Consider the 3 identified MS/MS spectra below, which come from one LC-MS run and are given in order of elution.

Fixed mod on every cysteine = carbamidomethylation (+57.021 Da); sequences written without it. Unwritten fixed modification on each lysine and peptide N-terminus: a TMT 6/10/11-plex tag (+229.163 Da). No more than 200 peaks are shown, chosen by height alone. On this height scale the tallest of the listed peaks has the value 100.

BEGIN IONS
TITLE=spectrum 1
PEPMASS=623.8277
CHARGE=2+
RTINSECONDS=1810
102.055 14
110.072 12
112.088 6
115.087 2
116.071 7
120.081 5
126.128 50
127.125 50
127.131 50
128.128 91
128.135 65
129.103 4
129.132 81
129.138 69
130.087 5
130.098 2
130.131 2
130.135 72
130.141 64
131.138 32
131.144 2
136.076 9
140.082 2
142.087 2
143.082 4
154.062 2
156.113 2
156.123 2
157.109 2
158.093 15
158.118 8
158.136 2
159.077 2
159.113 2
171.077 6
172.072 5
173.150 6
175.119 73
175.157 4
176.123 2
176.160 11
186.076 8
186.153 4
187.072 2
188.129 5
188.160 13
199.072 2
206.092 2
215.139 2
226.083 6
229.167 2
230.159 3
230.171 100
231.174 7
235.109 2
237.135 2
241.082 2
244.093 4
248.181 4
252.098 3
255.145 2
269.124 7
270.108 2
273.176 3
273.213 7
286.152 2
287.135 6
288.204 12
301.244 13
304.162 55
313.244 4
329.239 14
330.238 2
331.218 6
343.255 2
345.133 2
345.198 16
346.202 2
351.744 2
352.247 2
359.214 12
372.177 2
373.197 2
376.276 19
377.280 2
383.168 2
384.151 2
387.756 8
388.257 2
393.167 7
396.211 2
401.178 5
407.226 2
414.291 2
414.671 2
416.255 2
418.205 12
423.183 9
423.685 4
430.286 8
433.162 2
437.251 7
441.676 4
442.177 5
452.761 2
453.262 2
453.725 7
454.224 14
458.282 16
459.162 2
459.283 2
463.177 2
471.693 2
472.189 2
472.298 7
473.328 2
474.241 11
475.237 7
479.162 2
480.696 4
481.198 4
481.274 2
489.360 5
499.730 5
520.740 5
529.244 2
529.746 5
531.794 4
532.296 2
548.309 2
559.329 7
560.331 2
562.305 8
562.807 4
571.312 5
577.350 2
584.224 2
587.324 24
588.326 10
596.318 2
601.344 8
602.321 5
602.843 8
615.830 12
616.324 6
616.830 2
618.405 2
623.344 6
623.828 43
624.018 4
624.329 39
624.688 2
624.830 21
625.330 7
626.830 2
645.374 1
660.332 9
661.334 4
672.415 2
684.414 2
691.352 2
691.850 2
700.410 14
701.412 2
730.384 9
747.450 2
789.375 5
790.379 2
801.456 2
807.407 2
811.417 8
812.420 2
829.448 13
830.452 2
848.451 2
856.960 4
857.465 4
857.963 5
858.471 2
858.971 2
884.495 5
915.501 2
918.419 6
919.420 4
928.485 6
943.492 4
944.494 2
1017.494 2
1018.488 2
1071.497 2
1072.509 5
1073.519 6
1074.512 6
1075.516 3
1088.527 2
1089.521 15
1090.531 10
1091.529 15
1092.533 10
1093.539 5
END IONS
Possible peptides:
- VEELENER (prob. 99%)
PTMs: only the fixed ones | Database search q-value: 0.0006 | Measured neutral mass: 1245.641 Da | Order not shown by the fragments: none
Peaks accounted for: y(1) = 175.12, y(2) = 304.16, y(3) = 418.21, y(5) = 660.33, y(6) = 789.38, y(7) = 918.42, b(1) = 329.24, b(2) = 458.28, b(3) = 587.32, b(4) = 700.41, b(5) = 829.45, b(6) = 943.49, y(1)-H2O = 157.11, y(1)-NH3 = 158.09, y(2)-H2O = 286.15, y(2)-NH3 = 287.14, y(3)-NH3 = 401.18, a(1) = 301.24, a(2) = 430.29, a(3) = 559.33, a(4) = 672.42, a(5) = 801.46, a(6) = 915.50, prec^2 = 623.83, EEL internal = 372.18, immonium E = 102.06, immonium R-NH3 = 112.09, whole tag = 230.17, tag reporter = 126.13, tag reporter = 127.13, tag reporter = 127.13, tag reporter = 128.13, tag reporter = 128.14, tag reporter = 129.13, tag reporter = 129.14, tag reporter = 130.13, tag reporter = 130.14, tag reporter = 130.14, tag reporter = 131.14, tag reporter = 131.14, y(1) iso1 = 176.12, whole tag iso1 = 231.17, b(2) iso1 = 459.28, a(3) iso1 = 560.33, b(3) iso1 = 588.33, prec^2 iso1 = 624.33, prec^2 iso2 = 624.83, prec^2 iso3 = 625.33, y(5) iso1 = 661.33, b(4) iso1 = 701.41, y(6) iso1 = 790.38, b(5) iso1 = 830.45, y(7) iso1 = 919.42, b(6) iso1 = 944.49

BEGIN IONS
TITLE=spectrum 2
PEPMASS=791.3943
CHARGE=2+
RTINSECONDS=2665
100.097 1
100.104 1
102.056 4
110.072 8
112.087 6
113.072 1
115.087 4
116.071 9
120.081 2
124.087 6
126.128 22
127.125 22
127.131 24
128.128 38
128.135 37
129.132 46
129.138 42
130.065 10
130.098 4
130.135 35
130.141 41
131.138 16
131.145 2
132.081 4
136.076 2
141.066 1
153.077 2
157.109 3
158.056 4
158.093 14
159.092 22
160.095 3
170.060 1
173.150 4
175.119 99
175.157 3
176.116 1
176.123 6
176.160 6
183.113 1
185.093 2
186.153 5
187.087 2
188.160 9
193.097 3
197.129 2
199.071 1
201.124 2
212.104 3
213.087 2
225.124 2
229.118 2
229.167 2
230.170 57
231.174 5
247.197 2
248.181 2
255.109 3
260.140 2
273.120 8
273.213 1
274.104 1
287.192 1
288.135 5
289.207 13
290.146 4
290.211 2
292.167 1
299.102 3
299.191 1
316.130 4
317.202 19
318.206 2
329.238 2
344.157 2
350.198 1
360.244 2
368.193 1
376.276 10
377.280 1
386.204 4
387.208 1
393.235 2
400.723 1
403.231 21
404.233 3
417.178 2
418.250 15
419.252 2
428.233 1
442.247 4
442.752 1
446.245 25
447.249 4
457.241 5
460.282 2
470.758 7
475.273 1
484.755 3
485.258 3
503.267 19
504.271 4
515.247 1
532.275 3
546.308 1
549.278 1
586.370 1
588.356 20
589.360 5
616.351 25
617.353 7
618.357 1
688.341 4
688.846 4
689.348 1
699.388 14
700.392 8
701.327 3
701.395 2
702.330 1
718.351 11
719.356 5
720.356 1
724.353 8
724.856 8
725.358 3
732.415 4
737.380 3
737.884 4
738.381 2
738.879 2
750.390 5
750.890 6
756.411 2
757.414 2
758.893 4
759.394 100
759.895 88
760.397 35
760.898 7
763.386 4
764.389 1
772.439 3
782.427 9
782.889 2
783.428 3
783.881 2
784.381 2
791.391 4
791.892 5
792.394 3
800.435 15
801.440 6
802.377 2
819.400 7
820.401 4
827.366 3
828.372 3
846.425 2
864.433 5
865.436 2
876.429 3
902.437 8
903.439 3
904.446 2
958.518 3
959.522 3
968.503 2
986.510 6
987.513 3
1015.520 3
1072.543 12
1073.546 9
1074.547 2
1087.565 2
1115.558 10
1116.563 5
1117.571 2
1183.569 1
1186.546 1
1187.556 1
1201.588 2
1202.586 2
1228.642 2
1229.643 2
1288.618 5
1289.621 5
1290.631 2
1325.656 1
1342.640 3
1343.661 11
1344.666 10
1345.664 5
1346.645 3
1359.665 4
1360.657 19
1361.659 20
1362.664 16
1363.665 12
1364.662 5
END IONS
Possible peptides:
- SEGLM(+15.99)TWELDR (prob. 99%)
PTMs: oxidation on M5 | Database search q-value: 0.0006 | Measured neutral mass: 1580.774 Da | Order not shown by the fragments: none
Peaks accounted for: y(1) = 175.12, y(2) = 290.15, y(3) = 403.23, y(4) = 532.28, y(5) = 718.35, y(6) = 819.40, b(1) = 317.20, b(2) = 446.25, b(3) = 503.27, b(4) = 616.35, b(5) = 763.39, b(6) = 864.43, y(1)-H2O = 157.11, y(1)-NH3 = 158.09, y(2)-NH3 = 273.12, y(3)-NH3 = 386.20, y(4)-NH3 = 515.25, y(5)-NH3 = 701.33, y(6)-NH3 = 802.38, y(7)-CH4SO = 902.44, y(8)-CH4SO = 1015.52, y(9)-CH4SO = 1072.54, y(10)-CH4SO = 1201.59, b(2)-H2O = 428.23, b(3)-H2O = 485.26, b(5)-CH4SO = 699.39, b(6)-CH4SO = 800.44, b(6)-H2O = 846.43, b(7)-CH4SO = 986.51, b(8)-CH4SO = 1115.56, b(9)-CH4SO = 1228.64, b(10)-CH4SO = 1343.66, a(1) = 289.21, a(2) = 418.25, a(3) = 475.27, a(4) = 588.36, prec-CH4SO^2 = 759.39, prec^2 = 791.39, TWE internal = 417.18, immonium E = 102.06, immonium R-NH3 = 112.09, immonium W = 159.09, whole tag = 230.17, tag reporter = 126.13, tag reporter = 127.13, tag reporter = 127.13, tag reporter = 128.13, tag reporter = 128.14, tag reporter = 129.13, tag reporter = 129.14, tag reporter = 130.14, tag reporter = 130.14, tag reporter = 131.14, tag reporter = 131.15, immonium W iso1 = 160.10, y(1) iso1 = 176.12, whole tag iso1 = 231.17, a(1) iso1 = 290.21, b(1) iso1 = 318.21, y(3)-NH3 iso1 = 387.21, y(3) iso1 = 404.23, a(2) iso1 = 419.25, b(2) iso1 = 447.25, b(3) iso1 = 504.27, a(4) iso1 = 589.36, b(4) iso1 = 617.35, b(4) iso2 = 618.36, b(5)-CH4SO iso1 = 700.39, b(5)-CH4SO iso2 = 701.40, y(5)-NH3 iso1 = 702.33, y(5) iso1 = 719.36, y(5) iso2 = 720.36, prec-CH4SO^2 iso1 = 759.90, prec-CH4SO^2 iso2 = 760.40, prec-CH4SO^2 iso3 = 760.90, b(5) iso1 = 764.39, prec^2 iso1 = 791.89, prec^2 iso2 = 792.39, b(6)-CH4SO iso1 = 801.44, y(6) iso1 = 820.40, b(6) iso1 = 865.44, y(7)-CH4SO iso1 = 903.44, y(7)-CH4SO iso2 = 904.45, b(7)-CH4SO iso1 = 987.51, y(9)-CH4SO iso1 = 1073.55, y(9)-CH4SO iso2 = 1074.55, b(8)-CH4SO iso1 = 1116.56, b(8)-CH4SO iso2 = 1117.57, y(10)-CH4SO iso1 = 1202.59, b(9)-CH4SO iso1 = 1229.64, b(10)-CH4SO iso1 = 1344.67, b(10)-CH4SO iso2 = 1345.66

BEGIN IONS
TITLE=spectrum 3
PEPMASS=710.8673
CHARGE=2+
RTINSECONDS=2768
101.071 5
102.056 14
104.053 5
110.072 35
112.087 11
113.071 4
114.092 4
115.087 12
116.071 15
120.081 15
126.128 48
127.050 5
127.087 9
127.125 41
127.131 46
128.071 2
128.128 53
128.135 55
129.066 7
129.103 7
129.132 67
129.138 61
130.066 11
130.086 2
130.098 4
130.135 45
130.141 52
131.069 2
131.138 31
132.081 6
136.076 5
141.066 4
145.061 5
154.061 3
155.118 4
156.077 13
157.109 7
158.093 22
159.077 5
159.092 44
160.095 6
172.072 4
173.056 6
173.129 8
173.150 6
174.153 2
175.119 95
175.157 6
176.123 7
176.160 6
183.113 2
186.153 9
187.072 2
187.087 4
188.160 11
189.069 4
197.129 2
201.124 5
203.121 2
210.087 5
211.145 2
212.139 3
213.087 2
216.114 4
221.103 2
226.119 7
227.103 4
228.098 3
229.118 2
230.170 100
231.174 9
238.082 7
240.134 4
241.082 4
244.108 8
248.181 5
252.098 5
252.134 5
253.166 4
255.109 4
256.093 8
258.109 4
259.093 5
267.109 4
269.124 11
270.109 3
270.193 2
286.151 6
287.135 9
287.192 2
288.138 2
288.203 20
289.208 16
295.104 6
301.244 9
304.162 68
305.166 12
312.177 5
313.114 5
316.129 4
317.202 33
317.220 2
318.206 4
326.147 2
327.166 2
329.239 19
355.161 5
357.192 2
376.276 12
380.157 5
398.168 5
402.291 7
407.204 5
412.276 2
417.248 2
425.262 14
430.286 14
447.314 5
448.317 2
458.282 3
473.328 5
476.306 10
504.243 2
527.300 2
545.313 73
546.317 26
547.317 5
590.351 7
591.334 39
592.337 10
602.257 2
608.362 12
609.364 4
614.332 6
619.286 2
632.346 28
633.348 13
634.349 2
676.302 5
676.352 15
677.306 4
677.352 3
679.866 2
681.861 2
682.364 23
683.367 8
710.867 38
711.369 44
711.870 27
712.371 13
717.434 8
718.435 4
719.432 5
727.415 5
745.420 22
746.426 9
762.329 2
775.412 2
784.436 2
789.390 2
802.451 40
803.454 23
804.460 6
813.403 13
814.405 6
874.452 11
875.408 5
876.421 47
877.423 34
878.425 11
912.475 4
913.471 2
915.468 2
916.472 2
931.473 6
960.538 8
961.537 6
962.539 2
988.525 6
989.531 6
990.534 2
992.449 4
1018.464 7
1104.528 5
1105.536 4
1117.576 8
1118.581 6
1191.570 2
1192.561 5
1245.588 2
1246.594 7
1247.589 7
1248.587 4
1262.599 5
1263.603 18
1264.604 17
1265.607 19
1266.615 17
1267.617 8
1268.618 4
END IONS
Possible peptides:
- SLDSLGWEER (prob. 99%)
PTMs: only the fixed ones | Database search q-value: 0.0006 | Measured neutral mass: 1419.720 Da | Order not shown by the fragments: none
Peaks accounted for: y(1) = 175.12, y(2) = 304.16, y(4) = 619.29, y(5) = 676.30, y(6) = 789.39, y(7) = 876.42, y(9) = 1104.53, b(1) = 317.20, b(2) = 430.29, b(3) = 545.31, b(4) = 632.35, b(6) = 802.45, b(7) = 988.53, b(8) = 1117.58, y(1)-H2O = 157.11, y(1)-NH3 = 158.09, y(2)-H2O = 286.15, y(2)-NH3 = 287.14, y(4)-NH3 = 602.26, b(2)-H2O = 412.28, b(3)-H2O = 527.30, b(4)-H2O = 614.33, b(5)-H2O = 727.42, b(6)-H2O = 784.44, a(2) = 402.29, a(7) = 960.54, prec^2 = 710.87, SL-CO internal = 173.13, SL-H2O internal = 183.11, SL internal = 201.12, GW-CO internal = 216.11, LD internal = 229.12, EE-H2O internal = 241.08, GW internal = 244.11, EE internal = 259.09, WE internal = 316.13, LGW internal = 357.19, immonium E = 102.06, immonium R-NH3 = 112.09, immonium W = 159.09, whole tag = 230.17, tag reporter = 126.13, tag reporter = 127.13, tag reporter = 127.13, tag reporter = 128.13, tag reporter = 128.14, tag reporter = 129.13, tag reporter = 129.14, tag reporter = 130.14, tag reporter = 130.14, tag reporter = 131.14, immonium W iso1 = 160.10, y(1) iso1 = 176.12, whole tag iso1 = 231.17, y(2)-NH3 iso1 = 288.14, y(2) iso1 = 305.17, b(1) iso1 = 318.21, b(3) iso1 = 546.32, b(3) iso2 = 547.32, b(4) iso1 = 633.35, b(4) iso2 = 634.35, y(5) iso1 = 677.31, prec^2 iso1 = 711.37, prec^2 iso2 = 711.87, prec^2 iso3 = 712.37, b(6) iso1 = 803.45, b(6) iso2 = 804.46, y(7) iso1 = 877.42, y(7) iso2 = 878.43, a(7) iso1 = 961.54, a(7) iso2 = 962.54, b(7) iso1 = 989.53, b(7) iso2 = 990.53, y(9) iso1 = 1105.54, b(8) iso1 = 1118.58

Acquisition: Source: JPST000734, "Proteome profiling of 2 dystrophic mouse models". The origin of the sample is Mus musculus. Recorded for this sample: strain: C57BL/6 background; material: tibialis anterior muscle; health: mixed: healthy and Duchenne muscular dystrophy models; multiplexed genotypes: wild type, mdx, mdx52 (3 mice each); fraction: IEF fraction 24. Digest: trypsin. Spectra were recorded on Q Exactive using HCD fragmentation.